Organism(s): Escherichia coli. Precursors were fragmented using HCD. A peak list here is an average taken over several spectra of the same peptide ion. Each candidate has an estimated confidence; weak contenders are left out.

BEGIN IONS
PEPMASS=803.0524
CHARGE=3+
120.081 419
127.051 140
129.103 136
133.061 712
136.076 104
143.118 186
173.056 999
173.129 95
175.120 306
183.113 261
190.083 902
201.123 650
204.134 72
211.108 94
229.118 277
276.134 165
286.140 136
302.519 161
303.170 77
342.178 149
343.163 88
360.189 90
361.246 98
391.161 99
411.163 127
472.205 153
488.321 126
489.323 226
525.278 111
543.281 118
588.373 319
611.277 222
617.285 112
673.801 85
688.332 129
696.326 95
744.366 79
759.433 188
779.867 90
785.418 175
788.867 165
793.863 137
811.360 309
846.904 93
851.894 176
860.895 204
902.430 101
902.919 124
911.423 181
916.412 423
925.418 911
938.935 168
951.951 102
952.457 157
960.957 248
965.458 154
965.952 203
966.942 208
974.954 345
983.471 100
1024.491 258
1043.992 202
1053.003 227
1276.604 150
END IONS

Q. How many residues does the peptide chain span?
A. The peptide is 22 residues long.

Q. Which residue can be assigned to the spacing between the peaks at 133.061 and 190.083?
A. Measured gap 57.022 versus residue mass 57.021: a match to glycine (G).

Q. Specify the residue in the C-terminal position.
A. Asparagine, i.e. N.

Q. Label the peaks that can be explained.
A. immonium F = 120.081, y1 = 133.061, immonium Y = 136.076, y2-NH3 = 173.056, y2 = 190.083, a2 = 201.123, b2-H2O = 211.108, b2 = 229.118, internal FQ = 276.134, y3-NH3 = 286.140, y3 = 303.170, y4-H2O = 342.178, y4-NH3 = 343.163, y4 = 360.189, internal FQD = 391.161, internal HSGE = 411.163, b13-H2O 2+ = 779.867, b13 2+ = 788.867, b15-H2O 2+ = 851.894, b15 2+ = 860.895, b16-H2O 2+ = 916.412, b16 2+ = 925.418, y18 2+ = 952.457, b8-H2O = 965.458, b17-H2O 2+ = 965.952, b17 2+ = 974.954, b8 = 983.471, b18 2+ = 1024.491, b19-H2O 2+ = 1043.992, b19 2+ = 1053.003, b11 = 1276.604

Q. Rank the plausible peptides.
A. EVFQDLNHHGVYHSGEVVGLGN
Estimated probability: 0.99
Next best: n/a

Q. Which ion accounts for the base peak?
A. m/z 173.056 is assigned as y2-NH3, that is, the last 2 residues (GN), charge 1+ after loss of ammonia.

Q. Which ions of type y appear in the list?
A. y1, y2, y3, y4 and y18.

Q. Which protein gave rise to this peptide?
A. Uncharacterized protein YbeL (ybeL, P0AAT9), residues 103 to 124.